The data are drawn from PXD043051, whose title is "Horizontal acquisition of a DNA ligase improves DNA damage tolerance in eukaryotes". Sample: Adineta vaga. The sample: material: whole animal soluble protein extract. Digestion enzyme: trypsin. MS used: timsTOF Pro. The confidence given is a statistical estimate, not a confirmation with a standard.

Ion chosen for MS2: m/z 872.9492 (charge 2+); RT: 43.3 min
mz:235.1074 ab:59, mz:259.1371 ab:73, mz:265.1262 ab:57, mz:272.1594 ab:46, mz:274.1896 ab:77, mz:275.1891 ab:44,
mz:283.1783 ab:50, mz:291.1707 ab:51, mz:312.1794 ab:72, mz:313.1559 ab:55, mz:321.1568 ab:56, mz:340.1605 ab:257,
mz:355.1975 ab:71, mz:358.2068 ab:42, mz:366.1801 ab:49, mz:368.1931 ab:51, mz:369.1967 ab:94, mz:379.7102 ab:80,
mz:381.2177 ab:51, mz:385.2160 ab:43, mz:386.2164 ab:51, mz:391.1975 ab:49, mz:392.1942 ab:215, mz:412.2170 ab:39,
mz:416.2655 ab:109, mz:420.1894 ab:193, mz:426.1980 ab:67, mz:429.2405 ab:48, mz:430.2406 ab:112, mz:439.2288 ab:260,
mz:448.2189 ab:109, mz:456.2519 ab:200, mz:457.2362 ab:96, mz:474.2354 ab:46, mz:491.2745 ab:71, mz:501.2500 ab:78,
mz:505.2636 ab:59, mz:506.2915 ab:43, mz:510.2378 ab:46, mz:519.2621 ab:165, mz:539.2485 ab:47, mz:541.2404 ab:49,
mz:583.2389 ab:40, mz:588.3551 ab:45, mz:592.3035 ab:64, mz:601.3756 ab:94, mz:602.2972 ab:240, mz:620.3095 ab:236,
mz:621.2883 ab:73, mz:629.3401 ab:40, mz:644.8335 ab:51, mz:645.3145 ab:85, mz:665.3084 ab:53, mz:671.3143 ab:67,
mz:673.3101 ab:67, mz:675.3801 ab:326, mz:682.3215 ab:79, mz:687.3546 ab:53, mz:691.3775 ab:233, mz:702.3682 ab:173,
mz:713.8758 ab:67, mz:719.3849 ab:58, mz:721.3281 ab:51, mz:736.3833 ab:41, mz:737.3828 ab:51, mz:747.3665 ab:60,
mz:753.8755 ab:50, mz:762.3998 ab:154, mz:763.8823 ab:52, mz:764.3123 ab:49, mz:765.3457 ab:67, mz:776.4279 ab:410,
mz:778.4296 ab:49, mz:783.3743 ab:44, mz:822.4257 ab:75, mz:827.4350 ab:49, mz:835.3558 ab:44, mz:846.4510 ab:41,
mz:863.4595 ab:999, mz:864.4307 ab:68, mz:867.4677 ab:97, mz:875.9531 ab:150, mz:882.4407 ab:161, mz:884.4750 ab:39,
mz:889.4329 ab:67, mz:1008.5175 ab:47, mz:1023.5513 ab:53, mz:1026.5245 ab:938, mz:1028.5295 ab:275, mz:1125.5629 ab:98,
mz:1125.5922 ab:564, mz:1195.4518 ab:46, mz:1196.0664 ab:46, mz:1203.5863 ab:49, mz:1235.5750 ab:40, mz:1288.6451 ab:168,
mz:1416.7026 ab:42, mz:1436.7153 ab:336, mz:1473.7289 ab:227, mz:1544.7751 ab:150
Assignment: TVAGGAYVYSTSTAAAVR (0.99)
Modifications: none; Molecular formula: C76H121N21O26; Bonds covered: 13 of 17; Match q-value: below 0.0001; Order not fixed by the main ion series: G5-A6, T13-A14, V17-R18
Interpreted peaks: 235.11 [internal AY] | 272.16 [b3] | 274.19 [y2] | 368.19 [b5-H2O] | 391.20 [internal GAYV] | 416.27 [y4] | 439.23 [b6-H2O] | 457.24 [b6] | 588.36 [y6] | 602.30 [b7-H2O] | 620.31 [b7] | 644.83 [y12++] | 675.38 [y7] | 691.38 [a8] | 719.38 [b8] | 737.38 [y15++] | 763.88 [y16-H2O++] | 776.43 [y8] | 822.43 [y17++] | 863.46 [y9] | 864.43 [parent-NH3++] | 882.44 [b9] | 1008.52 [y10-H2O] | 1026.52 [y10] | 1125.59 [y11] | 1288.65 [y12] | 1416.70 [y14] | 1473.73 [y15] | 1544.78 [y16]